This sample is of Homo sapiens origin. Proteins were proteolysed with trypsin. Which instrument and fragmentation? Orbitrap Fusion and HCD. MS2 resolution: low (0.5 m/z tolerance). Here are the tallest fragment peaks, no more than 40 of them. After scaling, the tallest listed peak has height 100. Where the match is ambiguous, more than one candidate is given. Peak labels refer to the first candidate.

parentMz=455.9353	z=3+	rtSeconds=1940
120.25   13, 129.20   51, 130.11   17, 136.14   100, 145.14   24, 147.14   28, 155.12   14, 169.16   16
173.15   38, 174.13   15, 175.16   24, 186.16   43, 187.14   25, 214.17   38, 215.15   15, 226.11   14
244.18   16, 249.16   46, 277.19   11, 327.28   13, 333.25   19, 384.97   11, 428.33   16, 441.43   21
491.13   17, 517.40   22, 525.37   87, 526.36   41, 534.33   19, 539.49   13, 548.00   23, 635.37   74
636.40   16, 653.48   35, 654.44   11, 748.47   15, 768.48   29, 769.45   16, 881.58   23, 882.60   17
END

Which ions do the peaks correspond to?
175.16 y1+ | 548.00 b10++ | 491.13 b9++ or y8++

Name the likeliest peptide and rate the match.
TEGPVIRIDLPR, probability 98%

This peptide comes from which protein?
XK-related protein 7 (XKR7, Q5GH72), residues 518 to 529.

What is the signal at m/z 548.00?
The signal at m/z 548.00 is annotated b10++: the first 10 residues (TEGPVIRIDL), charge 2+.

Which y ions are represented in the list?
y1.

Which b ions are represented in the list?
b10.